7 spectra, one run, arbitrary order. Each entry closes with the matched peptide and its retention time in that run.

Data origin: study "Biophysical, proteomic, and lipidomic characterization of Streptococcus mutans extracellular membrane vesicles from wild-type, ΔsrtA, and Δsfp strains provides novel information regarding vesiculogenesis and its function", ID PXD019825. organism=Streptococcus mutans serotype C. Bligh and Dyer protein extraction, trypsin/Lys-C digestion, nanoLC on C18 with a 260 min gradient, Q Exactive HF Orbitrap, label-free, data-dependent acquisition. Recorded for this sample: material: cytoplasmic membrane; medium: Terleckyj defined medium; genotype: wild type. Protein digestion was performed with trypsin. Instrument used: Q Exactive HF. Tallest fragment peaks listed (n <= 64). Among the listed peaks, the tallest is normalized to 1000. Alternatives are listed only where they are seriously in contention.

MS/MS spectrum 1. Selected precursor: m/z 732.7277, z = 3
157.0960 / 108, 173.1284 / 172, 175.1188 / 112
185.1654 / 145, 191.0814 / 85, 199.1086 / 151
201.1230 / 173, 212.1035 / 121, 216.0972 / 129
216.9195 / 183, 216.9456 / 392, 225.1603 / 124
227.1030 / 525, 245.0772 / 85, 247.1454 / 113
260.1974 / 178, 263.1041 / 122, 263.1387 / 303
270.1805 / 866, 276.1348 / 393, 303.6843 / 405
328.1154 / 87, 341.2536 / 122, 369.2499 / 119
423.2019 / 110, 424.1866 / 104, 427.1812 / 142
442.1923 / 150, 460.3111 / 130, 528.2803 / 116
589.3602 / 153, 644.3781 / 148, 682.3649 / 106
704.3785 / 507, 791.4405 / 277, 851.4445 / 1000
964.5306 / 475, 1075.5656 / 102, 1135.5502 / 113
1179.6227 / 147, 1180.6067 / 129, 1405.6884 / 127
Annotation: 260.1974 is y2, 460.3111 is y4, 589.3602 is y5, 704.3785 is y6, 851.4445 is y7, 964.5306 is y8, 1179.6227 is y10, 157.0960 is b2, 270.1805 is b3, 369.2499 is b4, 644.3781 is b6, 791.4405 is b7, 341.2536 is y3-H2O, 1075.5656 is y9-NH3, 173.1284 is TV-CO internal, 199.1086 is PE-CO internal, 201.1230 is TV internal, 216.0972 is SQ internal, 227.1030 is PE internal, 245.0772 is DE internal, 247.1454 is VF internal, 263.1041 is FD internal, 276.1348 is FQ internal, 423.2019 is FQF internal, 442.1923 is PESQ internal
Interpretation: VGLVFQFPESQLFDETVLK (firm, 99%)
Elution time: 133.3 minutes

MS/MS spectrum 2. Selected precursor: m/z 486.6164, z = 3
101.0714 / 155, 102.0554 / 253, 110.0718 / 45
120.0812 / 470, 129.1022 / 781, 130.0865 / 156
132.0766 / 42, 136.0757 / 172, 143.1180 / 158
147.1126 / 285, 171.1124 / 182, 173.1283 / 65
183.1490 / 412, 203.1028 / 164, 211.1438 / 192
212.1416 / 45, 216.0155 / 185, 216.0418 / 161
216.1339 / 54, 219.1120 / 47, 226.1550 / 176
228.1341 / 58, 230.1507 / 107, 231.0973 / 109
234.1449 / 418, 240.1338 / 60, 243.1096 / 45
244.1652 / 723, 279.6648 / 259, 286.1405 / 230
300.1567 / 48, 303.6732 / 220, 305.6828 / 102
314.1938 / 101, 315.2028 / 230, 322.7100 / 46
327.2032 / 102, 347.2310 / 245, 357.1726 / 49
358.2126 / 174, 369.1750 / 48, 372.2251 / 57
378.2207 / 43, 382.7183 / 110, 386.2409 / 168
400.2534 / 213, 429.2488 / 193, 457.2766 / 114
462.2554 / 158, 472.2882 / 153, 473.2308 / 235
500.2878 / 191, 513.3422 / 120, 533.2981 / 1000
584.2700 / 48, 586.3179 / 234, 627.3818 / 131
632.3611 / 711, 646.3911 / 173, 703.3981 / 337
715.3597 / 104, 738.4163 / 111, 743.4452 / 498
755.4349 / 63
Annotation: 147.1126 is y1, 234.1449 is y2, 347.2310 is y3, 462.2554 is y4, 533.2981 is y5, 632.3611 is y6, 703.3981 is y7, 230.1507 is b2, 400.2534 is b4, 513.3422 is b5, 627.3818 is b6, 314.1938 is b6++, 755.4349 is b7, 378.2207 is b7++, 129.1022 is y1-H2O, 130.0865 is y1-NH3, 216.1339 is y2-H2O, 212.1416 is b2-H2O, 305.6828 is b6-NH3++, 738.4163 is b7-NH3, 286.1405 is VAD internal, 300.1567 is ADL internal, 327.2032 is VLN internal, 101.0714 is Imm-Q
Interpretation: TKAVLNQAVADLSK (firm, 99%)
Elution time: 44.2 minutes

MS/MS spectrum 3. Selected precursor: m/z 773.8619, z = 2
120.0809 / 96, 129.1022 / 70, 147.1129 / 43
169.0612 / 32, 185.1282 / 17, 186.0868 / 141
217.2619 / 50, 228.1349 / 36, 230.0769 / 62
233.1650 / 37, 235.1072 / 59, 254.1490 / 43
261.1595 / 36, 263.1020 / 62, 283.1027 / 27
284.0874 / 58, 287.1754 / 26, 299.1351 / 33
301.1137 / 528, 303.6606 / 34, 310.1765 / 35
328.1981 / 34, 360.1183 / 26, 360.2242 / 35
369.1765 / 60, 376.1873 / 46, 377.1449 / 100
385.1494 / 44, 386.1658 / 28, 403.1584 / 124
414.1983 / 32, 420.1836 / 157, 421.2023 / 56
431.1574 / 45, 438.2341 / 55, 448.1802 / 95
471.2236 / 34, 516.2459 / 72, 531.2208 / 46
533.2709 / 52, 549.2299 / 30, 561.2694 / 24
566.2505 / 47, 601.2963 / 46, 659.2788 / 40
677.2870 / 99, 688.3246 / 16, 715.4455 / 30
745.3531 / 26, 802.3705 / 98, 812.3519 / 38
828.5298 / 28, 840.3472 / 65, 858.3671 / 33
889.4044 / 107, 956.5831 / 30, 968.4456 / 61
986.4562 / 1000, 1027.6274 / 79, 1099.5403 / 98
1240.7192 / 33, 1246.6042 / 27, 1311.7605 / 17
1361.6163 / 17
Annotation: 147.1129 is y1, 310.1765 is y2, 438.2341 is y3, 601.2963 is y4, 688.3246 is y5, 889.4044 is y8, 986.4562 is y9, 1099.5403 is y10, 1246.6042 is y11, 186.0868 is b2, 301.1137 is b3, 448.1802 is b4, 561.2694 is b5, 745.3531 is b7, 802.3705 is b8, 129.1022 is y1-H2O, 421.2023 is y3-NH3, 968.4456 is y9-H2O, 169.0612 is b2-NH3, 283.1027 is b3-H2O, 284.0874 is b3-NH3, 431.1574 is b4-NH3, 420.1836 is a4, 533.2709 is a5, 230.0769 is ND internal, 233.1650 is FL-CO internal, 235.1072 is DF-CO internal, 261.1595 is FL internal, 263.1020 is DF internal, 299.1351 is PSGG internal, 376.1873 is DFL internal, 377.1449 is NDF internal, 386.1658 is PSGGS internal, 549.2299 is PSGGSY internal, 120.0809 is Imm-F
Interpretation: ANDFLPSGGSYQYK (firm, 99%)
Probably mixed in: GGLGAM[Oxidation]MGTSQANVAQINKLNVK (3+, m/z 773.40): 228.1349 is b3, 360.2242 is y3, 715.4455 is y6, 828.5298 is y7, 956.5831 is y8, 1027.6274 is y9
Elution time: 58.8 minutes

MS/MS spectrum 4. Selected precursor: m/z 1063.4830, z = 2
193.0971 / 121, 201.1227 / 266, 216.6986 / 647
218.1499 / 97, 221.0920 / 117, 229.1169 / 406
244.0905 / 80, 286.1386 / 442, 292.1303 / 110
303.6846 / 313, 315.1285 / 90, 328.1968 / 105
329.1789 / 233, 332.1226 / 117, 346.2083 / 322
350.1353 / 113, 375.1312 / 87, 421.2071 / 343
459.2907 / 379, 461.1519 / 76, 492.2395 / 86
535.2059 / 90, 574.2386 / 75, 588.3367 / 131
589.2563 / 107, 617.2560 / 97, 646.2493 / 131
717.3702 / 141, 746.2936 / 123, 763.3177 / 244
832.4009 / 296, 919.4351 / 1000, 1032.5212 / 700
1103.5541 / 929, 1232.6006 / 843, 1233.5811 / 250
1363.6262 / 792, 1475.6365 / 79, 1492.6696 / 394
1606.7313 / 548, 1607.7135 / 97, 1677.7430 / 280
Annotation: 218.1499 is y2, 346.2083 is y3, 459.2907 is y4, 588.3367 is y5, 717.3702 is y6, 832.4009 is y7, 919.4351 is y8, 1032.5212 is y9, 1103.5541 is y10, 1232.6006 is y11, 1363.6262 is y12, 1492.6696 is y13, 1606.7313 is y14, 1677.7430 is y15, 229.1169 is b2, 286.1386 is b3, 763.3177 is b7, 328.1968 is y3-H2O, 329.1789 is y3-NH3, 1475.6365 is y13-NH3, 617.2560 is b6-NH3, 746.2936 is b7-NH3, 201.1227 is a2, 193.0971 is GY-CO internal, 221.0920 is GY internal, 244.0905 is NE internal, 292.1303 is GYA internal, 315.1285 is ANE internal, 332.1226 is EGY-H2O internal, 350.1353 is EGY internal, 375.1312 is NEM internal, 461.1519 is SDEE internal
Interpretation: VEGYANEMEALSDEELQAK (firm, 99%)
Elution time: 84.8 minutes

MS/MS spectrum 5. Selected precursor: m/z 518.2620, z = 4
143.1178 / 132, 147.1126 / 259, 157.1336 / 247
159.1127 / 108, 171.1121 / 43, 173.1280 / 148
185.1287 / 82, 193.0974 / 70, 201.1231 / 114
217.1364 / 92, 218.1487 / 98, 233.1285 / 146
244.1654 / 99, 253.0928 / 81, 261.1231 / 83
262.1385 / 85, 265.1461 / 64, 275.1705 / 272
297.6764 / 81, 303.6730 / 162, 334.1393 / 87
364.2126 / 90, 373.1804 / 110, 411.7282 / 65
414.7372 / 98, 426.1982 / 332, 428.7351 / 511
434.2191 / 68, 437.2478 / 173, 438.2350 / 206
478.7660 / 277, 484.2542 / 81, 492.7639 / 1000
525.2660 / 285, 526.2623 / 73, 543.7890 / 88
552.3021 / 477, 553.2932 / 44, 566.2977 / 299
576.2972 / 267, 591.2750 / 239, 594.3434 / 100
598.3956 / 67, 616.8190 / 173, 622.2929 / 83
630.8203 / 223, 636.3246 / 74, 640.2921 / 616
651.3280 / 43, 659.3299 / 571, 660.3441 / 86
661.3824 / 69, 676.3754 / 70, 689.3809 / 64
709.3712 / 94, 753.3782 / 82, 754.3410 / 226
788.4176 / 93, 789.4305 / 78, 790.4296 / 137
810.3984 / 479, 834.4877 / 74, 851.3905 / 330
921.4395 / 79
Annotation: 147.1126 is y1, 218.1487 is y2, 275.1705 is y3, 438.2350 is y4, 525.2660 is y5, 640.2921 is y6, 753.3782 is y7, 810.3984 is y8, 373.1804 is b3, 265.1461 is b4++, 364.2126 is b6++, 428.7351 is b7++, 492.7639 is b8++, 566.2977 is b9++, 630.8203 is b10++, 659.3299 is b11++, 201.1231 is y2-NH3, 484.2542 is b8-NH3++, 143.1178 is GL-CO internal, 171.1121 is GL internal, 334.1393 is FEG internal
Interpretation: RTDRVVEQFEGLDSYGAK (firm, 99%)
Elution time: 56.4 minutes

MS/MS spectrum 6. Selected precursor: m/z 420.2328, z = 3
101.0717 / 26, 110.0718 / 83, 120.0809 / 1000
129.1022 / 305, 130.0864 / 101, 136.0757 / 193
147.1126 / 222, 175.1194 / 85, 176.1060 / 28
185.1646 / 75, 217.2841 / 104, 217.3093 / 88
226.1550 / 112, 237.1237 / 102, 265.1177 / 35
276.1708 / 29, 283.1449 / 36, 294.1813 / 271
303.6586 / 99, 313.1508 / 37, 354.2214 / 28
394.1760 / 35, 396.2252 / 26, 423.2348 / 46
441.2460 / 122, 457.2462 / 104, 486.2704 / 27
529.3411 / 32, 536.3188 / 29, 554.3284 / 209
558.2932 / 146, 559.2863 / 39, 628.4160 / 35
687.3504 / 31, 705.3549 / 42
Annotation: 147.1126 is y1, 294.1813 is y2, 457.2462 is y3, 558.2932 is y4, 705.3549 is y5, 226.1550 is b2, 441.2460 is b4, 554.3284 is b5, 129.1022 is y1-H2O, 130.0864 is y1-NH3, 276.1708 is y2-H2O, 687.3504 is y5-H2O, 423.2348 is b4-H2O, 536.3188 is b5-H2O, 237.1237 is TY-CO internal, 265.1177 is TY internal, 313.1508 is PQS internal, 101.0717 is Imm-Q, 120.0809 is Imm-F, 136.0757 is Imm-Y
Interpretation: KPQSLFTYFK (firm, 99%)
Elution time: 58.8 minutes

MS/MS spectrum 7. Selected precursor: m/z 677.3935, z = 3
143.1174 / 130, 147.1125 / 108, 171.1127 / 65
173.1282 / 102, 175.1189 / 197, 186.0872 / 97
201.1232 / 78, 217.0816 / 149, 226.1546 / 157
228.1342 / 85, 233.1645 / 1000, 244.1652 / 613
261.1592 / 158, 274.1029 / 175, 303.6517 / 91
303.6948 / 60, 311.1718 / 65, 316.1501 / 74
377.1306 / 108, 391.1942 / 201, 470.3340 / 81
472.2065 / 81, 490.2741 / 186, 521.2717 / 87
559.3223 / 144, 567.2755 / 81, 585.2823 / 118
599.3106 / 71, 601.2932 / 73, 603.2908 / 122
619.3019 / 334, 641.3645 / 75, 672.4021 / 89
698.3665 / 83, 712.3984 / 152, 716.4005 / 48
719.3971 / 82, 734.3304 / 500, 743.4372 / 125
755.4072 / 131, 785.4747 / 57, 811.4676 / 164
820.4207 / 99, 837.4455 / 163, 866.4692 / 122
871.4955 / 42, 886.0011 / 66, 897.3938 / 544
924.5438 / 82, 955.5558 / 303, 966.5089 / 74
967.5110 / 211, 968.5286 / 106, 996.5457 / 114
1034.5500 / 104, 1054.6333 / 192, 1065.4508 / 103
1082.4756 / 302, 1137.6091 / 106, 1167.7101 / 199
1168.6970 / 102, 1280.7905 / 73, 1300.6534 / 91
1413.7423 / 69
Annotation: 147.1125 is y1, 244.1652 is y2, 470.3340 is y4, 955.5558 is y9, 1054.6333 is y10, 1167.7101 is y11, 1280.7905 is y12, 261.1592 is b2, 226.1546 is y2-H2O, 233.1645 is a2, 316.1501 is SDL internal, 377.1306 is SSSD internal
Interpretation: FISSSDLLLVGNKADILPK (good, 90%)
Probably mixed in: GLGPVNLDAIGQYDEVSER (3+, m/z 678.00): 171.1127 is b2, 175.1189 is y1, 228.1342 is b3, 391.1942 is y3, 619.3019 is y5, 734.3304 is y6, 837.4455 is b9, 897.3938 is y7, 1082.4756 is y9
Elution time: 92.9 minutes